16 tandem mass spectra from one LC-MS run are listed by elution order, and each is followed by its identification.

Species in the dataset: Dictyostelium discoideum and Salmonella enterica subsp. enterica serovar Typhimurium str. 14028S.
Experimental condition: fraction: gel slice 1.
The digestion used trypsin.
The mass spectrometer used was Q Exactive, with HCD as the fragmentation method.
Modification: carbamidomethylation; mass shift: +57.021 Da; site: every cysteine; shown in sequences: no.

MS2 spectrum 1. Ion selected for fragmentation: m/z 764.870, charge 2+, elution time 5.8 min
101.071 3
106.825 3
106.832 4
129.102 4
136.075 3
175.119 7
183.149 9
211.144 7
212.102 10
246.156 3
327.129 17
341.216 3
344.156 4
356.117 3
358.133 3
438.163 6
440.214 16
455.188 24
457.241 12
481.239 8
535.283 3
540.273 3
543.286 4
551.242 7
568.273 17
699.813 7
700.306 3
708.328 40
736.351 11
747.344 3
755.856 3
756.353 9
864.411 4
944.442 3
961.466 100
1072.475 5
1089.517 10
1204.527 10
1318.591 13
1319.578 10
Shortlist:
#1 LPNDQPQSNTSTAR (prob. 99%)
Explained intensity: 82%; Protein's organism: Dictyostelium discoideum
Annotation:
- 961.466: y(9)
- 708.328: y(13)²⁺
- 455.188: int(PNDQ)
- 327.129: int(PND)
- 568.273: b(5)
- 440.214: b(4)
- 1318.591: y(12)
- 736.351: y(7)
- 212.102: int(PN)
- 1089.517: y(10)
- 756.353: prec-NH3²⁺
- 183.149: a(2)
- 481.239: y(9)²⁺
- 175.119: y(1)
- 699.813: y(13)-NH3²⁺
- 211.144: b(2)
- 551.242: b(5)-NH3
- 864.411: y(8)
- 540.273: a(5)
- 358.133: int(NDQ)
- 535.283: y(5)
- 101.071: imm Q
- 755.856: prec-H2O²⁺
- 246.156: y(2)
- 944.442: y(9)-NH3

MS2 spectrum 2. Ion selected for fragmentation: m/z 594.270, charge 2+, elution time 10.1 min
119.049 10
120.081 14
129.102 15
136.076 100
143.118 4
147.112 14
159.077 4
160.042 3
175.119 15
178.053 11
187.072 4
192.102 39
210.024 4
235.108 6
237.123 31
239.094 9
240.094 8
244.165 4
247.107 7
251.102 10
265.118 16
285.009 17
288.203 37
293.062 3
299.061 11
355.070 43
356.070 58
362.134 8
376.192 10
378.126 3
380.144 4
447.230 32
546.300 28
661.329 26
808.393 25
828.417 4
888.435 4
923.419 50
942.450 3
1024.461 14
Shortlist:
#1 YTDFDVASNR (prob. 99%)
Explained intensity: 55%; Protein's organism: Dictyostelium discoideum
Annotation:
- 136.076: imm Y
- 923.419: y(8)
- 447.230: y(4)
- 237.123: a(2)
- 546.300: y(5)
- 661.329: y(6)
- 808.393: y(7)
- 265.118: b(2)
- 175.119: y(1)
- 1024.461: y(9)
- 120.081: imm F
- 376.192: y(3)
- 362.134: b(3)-H2O
- 247.107: b(2)-H2O
- 159.077: int(AS)
- 380.144: b(3)
- 378.126: int(DFD)

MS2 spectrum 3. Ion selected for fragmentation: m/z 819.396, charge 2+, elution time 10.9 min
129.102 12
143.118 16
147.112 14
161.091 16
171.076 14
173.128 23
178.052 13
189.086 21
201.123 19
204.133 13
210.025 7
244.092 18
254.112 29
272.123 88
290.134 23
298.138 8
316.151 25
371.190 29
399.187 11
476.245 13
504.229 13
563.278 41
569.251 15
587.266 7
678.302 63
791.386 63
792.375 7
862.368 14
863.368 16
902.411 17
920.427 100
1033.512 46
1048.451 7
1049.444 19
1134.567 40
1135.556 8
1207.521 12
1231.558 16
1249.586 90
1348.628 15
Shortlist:
#1 TSTVDTLEIDSNNTK (prob. 99%)
Explained intensity: 77%; Protein's organism: Dictyostelium discoideum
Annotation:
- 920.427: y(8)
- 1249.586: y(11)
- 272.123: b(3)-H2O
- 791.386: y(7)
- 678.302: y(6)
- 1033.512: y(9)
- 563.278: y(5)
- 1134.567: y(10)
- 371.190: b(4)-H2O
- 316.151: int(TVD)
- 290.134: b(3)
- 173.128: int(TV-CO)
- 189.086: b(2)
- 201.123: int(TV)
- 902.411: y(8)-H2O
- 161.091: a(2)
- 171.076: b(2)-H2O
- 147.112: y(1)
- 504.229: b(5)
- 476.245: y(4)
- 129.102: y(1)-H2O
- 298.138: int(TVD-H2O)
- 587.266: b(6)-H2O

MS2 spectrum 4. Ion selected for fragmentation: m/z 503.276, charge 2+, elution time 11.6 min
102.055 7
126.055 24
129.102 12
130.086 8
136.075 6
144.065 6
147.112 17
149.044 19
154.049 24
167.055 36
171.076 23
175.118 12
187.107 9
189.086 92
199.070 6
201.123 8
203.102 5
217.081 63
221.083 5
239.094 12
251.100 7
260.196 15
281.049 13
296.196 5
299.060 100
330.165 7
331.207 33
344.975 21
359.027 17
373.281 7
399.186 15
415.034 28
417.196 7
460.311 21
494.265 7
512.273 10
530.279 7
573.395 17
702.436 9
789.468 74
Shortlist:
#1 SESEISLLK (prob. 99%)
Explained intensity: 46%; Protein's organism: Dictyostelium discoideum
Annotation:
- 189.086: a(2)
- 789.468: y(7)
- 217.081: b(2)
- 460.311: y(4)
- 573.395: y(5)
- 147.112: y(1)
- 260.196: y(2)
- 129.102: y(1)-H2O
- 702.436: y(6)
- 130.086: y(1)-NH3
- 201.123: int(IS)
- 417.196: int(SEIS)
- 102.055: imm E
- 494.265: prec-H2O²⁺
- 373.281: y(3)
- 330.165: int(SEI)
- 199.070: b(2)-H2O

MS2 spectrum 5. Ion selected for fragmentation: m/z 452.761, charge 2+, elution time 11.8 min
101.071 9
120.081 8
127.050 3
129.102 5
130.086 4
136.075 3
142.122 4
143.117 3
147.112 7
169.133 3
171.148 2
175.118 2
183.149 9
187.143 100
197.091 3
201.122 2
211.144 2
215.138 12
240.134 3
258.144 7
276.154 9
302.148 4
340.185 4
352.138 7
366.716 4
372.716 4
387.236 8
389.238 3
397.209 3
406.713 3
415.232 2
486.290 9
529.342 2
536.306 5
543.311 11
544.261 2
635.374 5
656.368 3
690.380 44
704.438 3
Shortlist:
#1 TIFGPIEK (prob. 99%)
Explained intensity: 74%; Protein's organism: Dictyostelium discoideum
Annotation:
- 187.143: a(2)
- 690.380: y(6)
- 215.138: b(2)
- 543.311: y(5)
- 276.154: y(2)
- 486.290: y(4)
- 183.149: int(PI-CO)
- 120.081: imm F
- 258.144: y(2)-H2O
- 147.112: y(1)
- 129.102: y(1)-H2O
- 302.148: int(FGP)
- 130.086: y(1)-NH3
- 340.185: int(PIE)
- 389.238: y(3)
- 397.209: int(GPIE)
- 211.144: int(PI)
- 415.232: int(IFGP)

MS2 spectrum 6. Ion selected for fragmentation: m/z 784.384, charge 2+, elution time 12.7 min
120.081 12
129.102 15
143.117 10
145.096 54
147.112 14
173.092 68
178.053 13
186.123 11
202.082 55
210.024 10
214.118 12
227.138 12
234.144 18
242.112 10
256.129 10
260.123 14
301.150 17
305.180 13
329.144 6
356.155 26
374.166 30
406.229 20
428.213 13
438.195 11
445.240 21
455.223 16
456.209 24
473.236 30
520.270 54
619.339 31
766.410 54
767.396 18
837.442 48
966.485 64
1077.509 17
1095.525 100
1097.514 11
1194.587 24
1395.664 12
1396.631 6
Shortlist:
#1 TASNVEEAFVNTASK (prob. 99%)
Explained intensity: 88%; Protein's organism: Dictyostelium discoideum
Annotation:
- 1095.525: y(10)
- 173.092: b(2)
- 966.485: y(9)
- 202.082: int(SN)
- 766.410: y(7)
- 520.270: y(5)
- 145.096: a(2)
- 837.442: y(8)
- 619.339: y(6)
- 473.236: b(5)
- 374.166: b(4)
- 356.155: b(4)-H2O
- 1194.587: y(11)
- 456.209: b(5)-NH3
- 445.240: a(5)
- 406.229: y(4)
- 234.144: y(2)
- 301.150: int(SNV)
- 1077.509: y(10)-H2O
- 455.223: b(5)-H2O
- 129.102: y(1)-H2O
- 260.123: b(3)
- 147.112: y(1)
- 305.180: y(3)
- 214.118: int(NV)
- 1395.664: y(13)
- 120.081: imm F
- 186.123: int(NV-CO)
- 242.112: b(3)-H2O

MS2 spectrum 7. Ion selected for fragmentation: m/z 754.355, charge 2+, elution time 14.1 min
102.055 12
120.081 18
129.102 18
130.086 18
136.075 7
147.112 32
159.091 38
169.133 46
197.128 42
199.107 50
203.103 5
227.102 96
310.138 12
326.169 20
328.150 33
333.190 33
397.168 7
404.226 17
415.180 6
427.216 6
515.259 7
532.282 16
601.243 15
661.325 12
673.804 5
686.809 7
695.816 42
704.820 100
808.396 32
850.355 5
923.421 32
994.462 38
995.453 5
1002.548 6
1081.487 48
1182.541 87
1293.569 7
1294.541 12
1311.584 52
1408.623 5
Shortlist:
#1 VPETSADFEQAWK (prob. 99%)
Explained intensity: 95%; Protein's organism: Dictyostelium discoideum
Annotation:
- 704.820: y(12)²⁺
- 227.102: int(PE)
- 1182.541: y(10)
- 1311.584: y(11)
- 199.107: int(PE-CO)
- 1081.487: y(9)
- 169.133: a(2)
- 695.816: y(12)-H2O²⁺
- 197.128: b(2)
- 159.091: imm W
- 994.462: y(8)
- 333.190: y(2)
- 328.150: int(PET)
- 147.112: y(1)
- 923.421: y(7)
- 808.396: y(6)
- 326.169: b(3)
- 120.081: imm F
- 129.102: y(1)-H2O
- 130.086: y(1)-NH3
- 404.226: y(3)
- 532.282: y(4)
- 601.243: int(PETSAD)
- 310.138: int(PET-H2O)
- 1294.541: y(11)-NH3
- 102.055: imm E
- 661.325: y(5)
- 515.259: y(4)-NH3
- 1293.569: y(11)-H2O
- 427.216: b(4)
- 415.180: int(PETS)
- 1408.623: y(12)

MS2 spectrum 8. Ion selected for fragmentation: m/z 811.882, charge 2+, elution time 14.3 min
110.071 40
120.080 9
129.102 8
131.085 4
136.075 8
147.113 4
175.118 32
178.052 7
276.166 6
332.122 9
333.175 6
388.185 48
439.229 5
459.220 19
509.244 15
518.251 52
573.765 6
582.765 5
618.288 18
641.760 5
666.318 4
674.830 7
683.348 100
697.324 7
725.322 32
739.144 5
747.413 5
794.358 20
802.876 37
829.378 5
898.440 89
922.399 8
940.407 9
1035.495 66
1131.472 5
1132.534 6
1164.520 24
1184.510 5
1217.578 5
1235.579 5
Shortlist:
#1 (pyro)-QYLAEHSQPFYTR (prob. 99%)
Explained intensity: 88%; Protein's organism: Dictyostelium discoideum
Annotation:
- 683.348: y(5)
- 898.440: y(7)
- 1035.495: y(8)
- 518.251: y(8)²⁺
- 388.185: b(3)
- 110.071: imm H
- 802.876: prec-H2O²⁺
- 175.118: y(1)
- 725.322: b(6)
- 1164.520: y(9)
- 459.220: b(4)
- 618.288: y(10)²⁺
- 509.244: y(8)-H2O²⁺
- 940.407: b(8)
- 120.080: imm F
- 922.399: b(8)-H2O
- 136.075: imm Y
- 697.324: a(6)
- 674.830: y(11)²⁺
- 276.166: y(2)
- 573.765: y(9)-H2O²⁺
- 439.229: y(3)
- 1235.579: y(10)
- 1217.578: y(10)-H2O
- 582.765: y(9)²⁺
- 666.318: y(5)-NH3

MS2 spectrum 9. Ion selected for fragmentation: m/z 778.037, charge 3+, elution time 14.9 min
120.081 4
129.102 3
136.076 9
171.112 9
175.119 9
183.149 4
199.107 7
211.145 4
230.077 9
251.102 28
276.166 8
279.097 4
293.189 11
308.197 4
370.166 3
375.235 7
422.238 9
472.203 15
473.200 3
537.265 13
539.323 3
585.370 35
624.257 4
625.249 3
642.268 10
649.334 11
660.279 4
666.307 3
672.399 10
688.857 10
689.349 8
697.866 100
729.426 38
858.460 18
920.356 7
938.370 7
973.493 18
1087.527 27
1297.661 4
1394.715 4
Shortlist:
#1 DYPTSGESTPPINDEGSPLVTR (prob. 99%)
Explained intensity: 92%; Protein's organism: Dictyostelium discoideum
Annotation:
- 697.866: y(13)²⁺
- 729.426: y(7)
- 585.370: y(5)
- 251.102: a(2)
- 1087.527: y(10)
- 858.460: y(8)
- 973.493: y(9)
- 472.203: int(INDE)
- 537.265: int(PPIND)
- 649.334: y(12)²⁺
- 293.189: y(5)²⁺
- 672.399: y(6)
- 688.857: y(13)-H2O²⁺
- 230.077: int(ND)
- 422.238: int(PPIN)
- 175.119: y(1)
- 136.076: imm Y
- 171.112: int(PT-CO)
- 276.166: y(2)
- 689.349: y(13)-NH3²⁺
- 920.356: b(9)-H2O
- 375.235: y(3)
- 938.370: b(9)
- 199.107: int(PT)
- 1297.661: y(12)
- 211.145: int(PI)
- 308.197: int(PPI)
- 183.149: int(PI-CO)
- 279.097: b(2)
- 1394.715: y(13)
- 666.307: int(PPINDE)

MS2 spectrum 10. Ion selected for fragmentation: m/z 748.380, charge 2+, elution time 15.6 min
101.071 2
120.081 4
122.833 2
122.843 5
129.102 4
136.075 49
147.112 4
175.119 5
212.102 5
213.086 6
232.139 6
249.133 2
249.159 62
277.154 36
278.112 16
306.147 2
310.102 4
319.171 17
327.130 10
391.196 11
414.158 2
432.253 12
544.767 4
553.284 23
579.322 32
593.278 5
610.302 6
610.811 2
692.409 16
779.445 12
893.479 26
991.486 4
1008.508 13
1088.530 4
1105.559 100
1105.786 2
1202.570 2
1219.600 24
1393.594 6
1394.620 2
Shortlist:
#1 LYNPDNSIFLSGR (prob. 99%)
Explained intensity: 92%; Protein's organism: Dictyostelium discoideum
Annotation:
- 1105.559: y(10)
- 249.159: a(2)
- 136.075: imm Y
- 277.154: b(2)
- 579.322: y(5)
- 893.479: y(8)
- 1219.600: y(11)
- 553.284: y(10)²⁺
- 319.171: y(3)
- 692.409: y(6)
- 278.112: int(YN)
- 1008.508: y(9)
- 779.445: y(7)
- 432.253: y(4)
- 391.196: b(3)
- 327.130: int(NPD)
- 232.139: y(2)
- 610.302: y(11)²⁺
- 213.086: int(PD)
- 175.119: y(1)
- 212.102: int(NP)
- 120.081: imm F
- 544.767: y(10)-NH3²⁺
- 991.486: y(9)-NH3
- 1088.530: y(10)-NH3
- 1202.570: y(11)-NH3
- 414.158: int(PDNS)

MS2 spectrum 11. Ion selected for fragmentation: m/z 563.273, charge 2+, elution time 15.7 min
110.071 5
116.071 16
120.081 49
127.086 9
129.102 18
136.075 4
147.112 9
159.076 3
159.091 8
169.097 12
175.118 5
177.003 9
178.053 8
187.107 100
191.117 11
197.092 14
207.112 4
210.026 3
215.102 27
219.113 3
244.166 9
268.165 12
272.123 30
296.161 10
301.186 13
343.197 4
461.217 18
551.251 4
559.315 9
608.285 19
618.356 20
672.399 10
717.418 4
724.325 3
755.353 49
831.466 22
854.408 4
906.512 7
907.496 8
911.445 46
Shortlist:
#1 DVGVFFCGPK (prob. 99%)
Explained intensity: 64%; Protein's organism: Dictyostelium discoideum
Annotation:
- 187.107: a(2)
- 755.353: y(6)
- 120.081: imm F
- 911.445: y(8)
- 272.123: b(3)
- 215.102: b(2)
- 608.285: y(5)
- 461.217: y(4)
- 129.102: y(1)-H2O
- 197.092: b(2)-H2O
- 301.186: y(3)
- 147.112: y(1)
- 244.166: y(2)

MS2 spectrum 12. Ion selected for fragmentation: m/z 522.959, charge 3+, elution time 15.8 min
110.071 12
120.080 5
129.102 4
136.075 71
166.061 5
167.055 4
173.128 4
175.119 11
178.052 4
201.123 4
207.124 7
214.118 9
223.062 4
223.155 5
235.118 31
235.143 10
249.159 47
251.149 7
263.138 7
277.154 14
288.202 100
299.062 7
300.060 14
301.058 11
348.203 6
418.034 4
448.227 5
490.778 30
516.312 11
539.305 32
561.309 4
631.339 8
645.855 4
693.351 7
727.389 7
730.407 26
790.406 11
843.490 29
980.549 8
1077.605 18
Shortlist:
#1 IYVNPHIVDIDIR (prob. 99%)
Explained intensity: 85%; Protein's organism: Dictyostelium discoideum
Annotation:
- 288.202: y(2)
- 136.075: imm Y
- 249.159: a(2)
- 539.305: y(9)²⁺
- 235.118: int(PH)
- 490.778: y(8)²⁺
- 843.490: y(7)
- 730.407: y(6)
- 1077.605: y(9)
- 277.154: b(2)
- 110.071: imm H
- 175.119: y(1)
- 516.312: y(4)
- 235.143: int(YV-CO)
- 214.118: int(VN)
- 980.549: y(8)
- 631.339: y(5)
- 727.389: y(12)²⁺
- 207.124: int(PH-CO)
- 263.138: int(YV)
- 251.149: int(HI)
- 348.203: int(PHI)
- 448.227: int(VNPH)
- 223.155: int(HI-CO)
- 645.855: y(11)²⁺

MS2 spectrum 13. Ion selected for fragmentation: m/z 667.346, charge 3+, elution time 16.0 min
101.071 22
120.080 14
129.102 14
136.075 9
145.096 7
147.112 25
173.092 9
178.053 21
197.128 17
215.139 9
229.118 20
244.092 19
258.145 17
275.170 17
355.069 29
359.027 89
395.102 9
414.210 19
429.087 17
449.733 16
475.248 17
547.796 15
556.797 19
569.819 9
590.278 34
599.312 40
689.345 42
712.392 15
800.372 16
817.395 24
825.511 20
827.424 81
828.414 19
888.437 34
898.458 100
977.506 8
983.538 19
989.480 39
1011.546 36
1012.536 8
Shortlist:
#1 RLEAEIDALTAQVDAEQK (prob. 99%)
Explained intensity: 71%; Protein's organism: Dictyostelium discoideum
Annotation:
- 898.458: b(8)
- 827.424: b(7)
- 689.345: y(6)
- 599.312: b(5)
- 989.480: y(9)
- 1011.546: b(9)
- 888.437: y(8)
- 590.278: y(5)
- 147.112: y(1)
- 817.395: y(7)
- 101.071: imm Q
- 229.118: int(ID)
- 414.210: b(7)²⁺
- 556.797: b(10)²⁺
- 275.170: y(2)
- 197.128: int(LT-H2O)
- 258.145: y(2)-NH3
- 475.248: y(4)
- 449.733: b(8)²⁺
- 800.372: y(7)-NH3
- 712.392: b(6)
- 547.796: b(10)-H2O²⁺
- 129.102: y(1)-H2O
- 173.092: int(TA)
- 215.139: int(LT)
- 145.096: int(TA-CO)

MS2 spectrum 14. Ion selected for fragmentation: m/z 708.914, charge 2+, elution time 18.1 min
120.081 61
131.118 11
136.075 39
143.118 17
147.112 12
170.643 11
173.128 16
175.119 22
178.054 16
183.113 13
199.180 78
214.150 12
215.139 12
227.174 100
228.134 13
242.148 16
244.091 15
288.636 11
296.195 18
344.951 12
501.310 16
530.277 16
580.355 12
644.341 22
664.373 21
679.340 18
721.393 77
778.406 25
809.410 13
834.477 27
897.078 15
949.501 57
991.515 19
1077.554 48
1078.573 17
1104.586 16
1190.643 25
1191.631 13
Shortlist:
#1 LLIQDLGYQVVR (prob. 99%)
Explained intensity: 59%; Protein's organism: Dictyostelium discoideum
Annotation:
- 227.174: b(2)
- 199.180: a(2)
- 721.393: y(6)
- 949.501: y(8)
- 1077.554: y(9)
- 136.075: imm Y
- 834.477: y(7)
- 1190.643: y(10)
- 175.119: y(1)
- 664.373: y(5)
- 242.148: int(IQ)
- 530.277: y(9)-H2O²⁺
- 501.310: y(4)
- 244.091: int(QD)
- 228.134: int(QV)

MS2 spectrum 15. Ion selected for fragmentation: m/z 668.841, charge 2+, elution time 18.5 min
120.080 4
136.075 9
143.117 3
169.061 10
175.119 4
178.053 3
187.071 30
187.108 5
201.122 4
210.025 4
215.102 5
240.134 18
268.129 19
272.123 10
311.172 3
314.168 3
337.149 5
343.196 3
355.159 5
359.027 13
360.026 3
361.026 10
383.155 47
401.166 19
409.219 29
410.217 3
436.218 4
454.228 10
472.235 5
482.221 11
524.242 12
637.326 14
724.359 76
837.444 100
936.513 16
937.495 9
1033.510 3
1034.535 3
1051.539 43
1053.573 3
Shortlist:
#1 EGVDVLSLDFSR (prob. 99%)
Explained intensity: 80%; Protein's organism: Dictyostelium discoideum
Annotation:
- 837.444: y(7)
- 724.359: y(6)
- 383.155: b(4)-H2O
- 1051.539: y(9)
- 187.071: b(2)
- 409.219: y(3)
- 268.129: b(3)-H2O
- 401.166: b(4)
- 936.513: y(8)
- 637.326: y(5)
- 524.242: y(4)
- 482.221: b(5)-H2O
- 169.061: b(2)-H2O
- 272.123: int(GVD)
- 187.108: int(VD-CO)
- 215.102: int(VD)
- 120.080: imm F
- 201.122: int(LS)
- 175.119: y(1)
- 314.168: int(VDV)
- 410.217: y(7)-H2O²⁺

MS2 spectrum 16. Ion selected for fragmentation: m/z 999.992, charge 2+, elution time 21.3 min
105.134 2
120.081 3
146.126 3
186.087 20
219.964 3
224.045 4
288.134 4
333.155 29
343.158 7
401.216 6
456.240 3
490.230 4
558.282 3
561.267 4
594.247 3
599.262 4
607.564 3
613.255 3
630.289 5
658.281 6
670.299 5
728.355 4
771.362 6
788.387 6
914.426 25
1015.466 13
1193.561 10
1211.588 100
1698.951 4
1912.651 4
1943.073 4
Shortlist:
#1 ANFLDNIPVTPFADYSSK (prob. 90%)
Explained intensity: 82%; Protein's organism: Dictyostelium discoideum
Annotation:
- 1211.588: y(11)
- 333.155: b(3)
- 914.426: y(8)
- 186.087: b(2)
- 1015.466: y(9)
- 1193.561: y(11)-H2O
- 343.158: int(LDN)
- 658.281: b(6)-NH3
- 771.362: b(7)-NH3
- 788.387: b(7)
- 670.299: y(6)
- 561.267: b(5)
- 599.262: y(5)
- 490.230: int(NFLD)
- 120.081: imm F
- 456.240: int(LDNI)